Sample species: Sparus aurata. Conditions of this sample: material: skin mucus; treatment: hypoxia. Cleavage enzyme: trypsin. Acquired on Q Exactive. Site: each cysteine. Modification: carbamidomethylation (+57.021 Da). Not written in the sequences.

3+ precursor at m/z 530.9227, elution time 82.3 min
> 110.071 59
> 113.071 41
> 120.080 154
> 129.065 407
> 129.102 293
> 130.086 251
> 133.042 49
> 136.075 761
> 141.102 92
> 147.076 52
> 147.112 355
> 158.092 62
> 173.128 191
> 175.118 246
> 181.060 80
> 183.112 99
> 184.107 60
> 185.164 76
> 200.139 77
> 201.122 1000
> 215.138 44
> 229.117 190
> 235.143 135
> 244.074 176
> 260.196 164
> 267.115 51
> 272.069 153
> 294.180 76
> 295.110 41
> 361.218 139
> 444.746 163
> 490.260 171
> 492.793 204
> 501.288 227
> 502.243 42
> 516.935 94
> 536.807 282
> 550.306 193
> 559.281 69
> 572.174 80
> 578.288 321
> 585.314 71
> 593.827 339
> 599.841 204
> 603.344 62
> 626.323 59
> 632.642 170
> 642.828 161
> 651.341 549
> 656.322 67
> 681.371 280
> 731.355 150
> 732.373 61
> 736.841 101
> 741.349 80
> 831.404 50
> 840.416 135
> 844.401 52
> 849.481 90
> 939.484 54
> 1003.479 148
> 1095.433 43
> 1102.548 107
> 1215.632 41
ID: ECDNALRELESVR (confidence 99%)
PTMs: only the fixed ones | Chemical formula: C63H107N21O25S | Calculated mass: 1589.7468 Da | Mass error: -0.3 ppm | Intensity explained: 28% | Source protein: Talin 1 (TLN1, A0A671YKR0) | Protein positions: 1365-1377
Explained peaks:
> 110.071 59 ?
> 113.071 41 ?
> 120.080 154 ?
> 129.065 407 ?
> 129.102 293 ?
> 130.086 251 ?
> 133.042 49 immonium C(cam)
> 136.075 761 ?
> 141.102 92 ?
> 147.076 52 ?
> 147.112 355 ?
> 158.092 62 y(1)-NH3
> 173.128 191 ?
> 175.118 246 y(1)
> 181.060 80 ?
> 183.112 99 ?
> 184.107 60 ?
> 185.164 76 ?
> 200.139 77 ?
> 201.122 1000 ?
> 215.138 44 ?
> 229.117 190 ?
> 235.143 135 ?
> 244.074 176 ?
> 260.196 164 ?
> 267.115 51 ?
> 272.069 153 b(2)-H2O
> 294.180 76 ?
> 295.110 41 ?
> 361.218 139 y(3)
> 444.746 163 y(7)²⁺
> 490.260 171 y(4)
> 492.793 204 ?
> 501.288 227 y(8)²⁺
> 502.243 42 ?
> 516.935 94 ?
> 536.807 282 y(9)²⁺
> 550.306 193 ?
> 559.281 69 ?
> 572.174 80 b(5)-H2O
> 578.288 321 ?
> 585.314 71 y(10)-NH3²⁺
> 593.827 339 y(10)²⁺
> 599.841 204 ?
> 603.344 62 y(5)
> 626.323 59 ?
> 632.642 170 ?
> 642.828 161 y(11)-NH3²⁺
> 651.341 549 y(11)²⁺
> 656.322 67 ?
> 681.371 280 ?
> 731.355 150 y(12)²⁺
> 732.373 61 ?
> 736.841 101 ?
> 741.349 80 ?
> 831.404 50 ?
> 840.416 135 ?
> 844.401 52 ?
> 849.481 90 ?
> 939.484 54 ?
> 1003.479 148 ?
> 1095.433 43 ?
> 1102.548 107 ?
> 1215.632 41 ?